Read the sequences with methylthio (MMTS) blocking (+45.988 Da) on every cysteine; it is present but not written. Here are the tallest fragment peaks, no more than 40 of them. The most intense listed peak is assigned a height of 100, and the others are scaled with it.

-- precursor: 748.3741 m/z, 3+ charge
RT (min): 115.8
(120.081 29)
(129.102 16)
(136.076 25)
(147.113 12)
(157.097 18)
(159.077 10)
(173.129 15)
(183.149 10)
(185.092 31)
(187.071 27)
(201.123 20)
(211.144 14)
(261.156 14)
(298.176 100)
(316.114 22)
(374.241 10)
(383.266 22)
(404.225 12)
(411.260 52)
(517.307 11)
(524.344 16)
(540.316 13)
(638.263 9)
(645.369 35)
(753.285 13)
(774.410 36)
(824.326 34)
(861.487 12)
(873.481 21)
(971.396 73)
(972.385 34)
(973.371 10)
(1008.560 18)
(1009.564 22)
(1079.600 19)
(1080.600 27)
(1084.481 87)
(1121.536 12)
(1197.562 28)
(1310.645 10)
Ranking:
  TVYTFVGQPECVVEGALSAAR 0.90
Elemental formula: C98H155N25O31S2
Theoretical neutral mass: 2242.0762 Da
Precursor mass error: +10.8 ppm
Taxon: Rattus norvegicus
Order not shown by the fragments: T1-V2, Y3-E10, C11-V12, G15-A16, S18-R21
Annotation: 404.225 (y4), 517.307 (y5), 645.369 (y7), 774.410 (y8), 873.481 (y9), 1121.536 (y11), 201.123 (b2), 173.129 (a2), 120.081 (immonium F), 136.076 (immonium Y)

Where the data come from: Sample from Rattus norvegicus. Experimental condition: strain: BXH6 recombinant inbred; material: liver; genotype: Tuft1 nonsense mutant. Digestion: trypsin. Acquired on Orbitrap Exploris 480 with HCD.